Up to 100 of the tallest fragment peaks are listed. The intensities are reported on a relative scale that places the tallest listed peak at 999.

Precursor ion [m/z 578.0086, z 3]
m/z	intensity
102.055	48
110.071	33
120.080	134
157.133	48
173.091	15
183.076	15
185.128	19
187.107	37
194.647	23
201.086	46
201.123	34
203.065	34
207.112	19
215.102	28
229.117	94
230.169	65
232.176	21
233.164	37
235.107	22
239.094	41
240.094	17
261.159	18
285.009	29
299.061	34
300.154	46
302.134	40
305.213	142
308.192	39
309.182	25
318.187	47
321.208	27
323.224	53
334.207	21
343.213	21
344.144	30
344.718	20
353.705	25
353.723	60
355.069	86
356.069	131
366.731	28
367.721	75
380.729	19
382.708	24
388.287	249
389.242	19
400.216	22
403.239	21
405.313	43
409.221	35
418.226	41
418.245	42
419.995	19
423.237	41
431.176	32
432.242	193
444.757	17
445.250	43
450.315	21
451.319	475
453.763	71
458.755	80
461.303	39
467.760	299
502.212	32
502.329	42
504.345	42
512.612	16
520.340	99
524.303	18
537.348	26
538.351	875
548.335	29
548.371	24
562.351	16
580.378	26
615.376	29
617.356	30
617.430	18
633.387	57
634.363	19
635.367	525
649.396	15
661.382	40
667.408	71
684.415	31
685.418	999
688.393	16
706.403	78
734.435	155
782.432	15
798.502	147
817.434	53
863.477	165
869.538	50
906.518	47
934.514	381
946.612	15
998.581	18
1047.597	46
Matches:
1) K(+304.21)SDVEAIFSK(+304.21): 0.95
Formula: C66[13C]14H132N14[15N]4O23 | Matched intensity: 75% | Observed mass: 1731.004 Da
Assignments: y3 (685.418) | y2 (538.351) | b3 (635.367) | y1 (451.319) | b6 (934.514) | b6²⁺ (467.760) | b5²⁺ (432.242) | b5 (863.477) | b4 (734.435) | y4 (798.502) | tag ion (305.213) | imm F (120.080) | b2 (520.340) | VE internal (229.117) | b6-H2O²⁺ (458.755) | b4²⁺ (367.721) | y3-H2O (667.408) | y5 (869.538) | imm E (102.055) | AI-CO internal (157.133) | a6 (906.518) | b3²⁺ (318.187) | EA internal (201.086) | VEA internal (300.154) | b7 (1047.597) | a1 (405.313) | b2-H2O (502.329) | b5-H2O²⁺ (423.237) | SDV internal (302.134) | IF-CO internal (233.164) | DV-CO internal (187.107) | SD internal (203.065) | VE-CO internal (201.123) | SDVE internal (431.176) | DVE internal (344.144) | b3-H2O (617.356) | DV internal (215.102) | b3-H2O²⁺ (309.182) | FS internal (235.107) | y3²⁺ (343.213) | y3-H2O²⁺ (334.207) | AI internal (185.128) | FS-CO internal (207.112) | y6 (998.581) | IF internal (261.159) | b7²⁺ (524.303) | EA-CO internal (173.091) | EA-H2O internal (183.076)

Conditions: Experimental condition: fraction: 1. The peptides come from proteins digested with trypsin. The data were collected using HCD fragmentation.